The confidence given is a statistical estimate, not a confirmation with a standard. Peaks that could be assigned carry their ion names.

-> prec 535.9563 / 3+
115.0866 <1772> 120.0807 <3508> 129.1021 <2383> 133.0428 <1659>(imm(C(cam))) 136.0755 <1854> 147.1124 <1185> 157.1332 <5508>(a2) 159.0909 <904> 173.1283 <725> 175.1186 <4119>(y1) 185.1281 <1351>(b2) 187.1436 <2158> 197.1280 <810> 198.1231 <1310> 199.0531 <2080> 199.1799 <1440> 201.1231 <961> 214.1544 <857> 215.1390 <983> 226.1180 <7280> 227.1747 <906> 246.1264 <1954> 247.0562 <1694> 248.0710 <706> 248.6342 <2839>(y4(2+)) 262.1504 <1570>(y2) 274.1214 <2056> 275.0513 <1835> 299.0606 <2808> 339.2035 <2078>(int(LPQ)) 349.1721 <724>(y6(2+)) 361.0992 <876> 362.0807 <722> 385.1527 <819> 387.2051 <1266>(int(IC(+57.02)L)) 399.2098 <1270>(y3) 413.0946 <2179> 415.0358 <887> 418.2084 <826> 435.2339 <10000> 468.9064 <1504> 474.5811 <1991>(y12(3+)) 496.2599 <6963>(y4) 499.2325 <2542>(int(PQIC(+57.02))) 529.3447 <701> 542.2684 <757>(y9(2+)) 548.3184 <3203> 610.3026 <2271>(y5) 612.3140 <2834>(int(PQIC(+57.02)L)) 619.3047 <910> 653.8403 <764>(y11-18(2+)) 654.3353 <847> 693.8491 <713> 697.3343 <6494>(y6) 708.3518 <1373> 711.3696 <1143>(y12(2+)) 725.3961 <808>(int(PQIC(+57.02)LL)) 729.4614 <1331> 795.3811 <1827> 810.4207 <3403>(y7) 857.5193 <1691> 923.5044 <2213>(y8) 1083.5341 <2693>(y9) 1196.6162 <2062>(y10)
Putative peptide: ALPQIC(+57.02)LLSNPHSR (near certain, 99%)
Modified residues: carbamidomethylation on C6
Theoretical neutral mass: 1604.8457 Da
Bond coverage: 11 of 13
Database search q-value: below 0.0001
From protein: Ephexin-1 (Ngef, Q8CHT1)
Position in protein: 235-248
Taxon: Mus musculus
Residues the ladder does not order: A1-L2, P3-Q4

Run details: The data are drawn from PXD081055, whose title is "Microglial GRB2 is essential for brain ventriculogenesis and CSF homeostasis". The sample analysed here came from Mus musculus. Conditions of this sample: material: whole brain; genotype: wild type (Grb2 fl/fl control). Enzyme used for proteolysis: trypsin. The peptide ions were fragmented by HCD; the mass spectrometer was Q Exactive Plus.